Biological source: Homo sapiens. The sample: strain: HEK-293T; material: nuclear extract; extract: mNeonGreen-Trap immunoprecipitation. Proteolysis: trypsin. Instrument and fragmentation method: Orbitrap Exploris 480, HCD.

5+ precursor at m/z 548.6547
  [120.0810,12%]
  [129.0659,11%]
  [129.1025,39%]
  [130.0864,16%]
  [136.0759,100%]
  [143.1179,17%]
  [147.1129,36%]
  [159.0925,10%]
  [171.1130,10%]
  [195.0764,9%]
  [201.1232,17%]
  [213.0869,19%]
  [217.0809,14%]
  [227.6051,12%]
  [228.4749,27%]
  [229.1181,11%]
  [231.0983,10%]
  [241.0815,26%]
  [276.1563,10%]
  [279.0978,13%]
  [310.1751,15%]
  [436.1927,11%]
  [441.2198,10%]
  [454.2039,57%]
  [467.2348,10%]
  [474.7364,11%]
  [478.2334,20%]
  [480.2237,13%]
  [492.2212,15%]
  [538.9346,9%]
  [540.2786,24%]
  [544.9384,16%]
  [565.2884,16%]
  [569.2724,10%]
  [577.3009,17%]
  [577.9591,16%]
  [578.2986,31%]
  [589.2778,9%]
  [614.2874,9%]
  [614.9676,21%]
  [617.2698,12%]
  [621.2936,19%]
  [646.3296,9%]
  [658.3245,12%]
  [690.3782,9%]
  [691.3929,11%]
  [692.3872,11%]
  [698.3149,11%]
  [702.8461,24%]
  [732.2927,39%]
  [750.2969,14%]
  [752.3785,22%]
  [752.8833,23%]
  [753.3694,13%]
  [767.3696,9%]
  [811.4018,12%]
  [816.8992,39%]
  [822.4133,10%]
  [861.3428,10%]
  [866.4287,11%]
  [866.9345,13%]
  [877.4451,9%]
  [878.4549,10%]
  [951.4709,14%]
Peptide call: EEGRYDEEVEVYRHHLEQMYK
Probability: 99%
Modifications: none | Elemental formula: C119H175N33O40S | Monoisotopic mass: 2738.2395 Da | Protein match: Transmembrane protein 201 (TMEM201, Q5SNT2) | Location: 142-162 | Protein's organism: Homo sapiens
Peak labels: 129.1025 is y1-H2O+ | 130.0864 is y1-NH3+ | 136.0759 is immonium Y | 147.1129 is y1+ | 201.1232 is int(EV-CO) | 227.6051 is b4-H2O++ | 229.1181 is int(EV) | 231.0983 is a2+ | 241.0815 is b2-H2O+ | 279.0978 is int(YD) | 310.1751 is y2+ | 441.2198 is y3+ | 454.2039 is b4-H2O+ | 474.7364 is y7++ | 492.2212 is int(GRYD) | 544.9384 is y12+++ | 569.2724 is y4+ | 577.9591 is y13+++ | 578.2986 is y13+++ isotope | 617.2698 is b5-H2O+ | 698.3149 is y5+ | 702.8461 is y10++ | 732.2927 is b6-H2O+ | 750.2969 is b6+ | 752.3785 is y11++ | 752.8833 is y11++ isotope | 811.4018 is y6+ | 816.8992 is y12++ | 861.3428 is b7-H2O+ | 866.4287 is y13++ | 866.9345 is y13++ isotope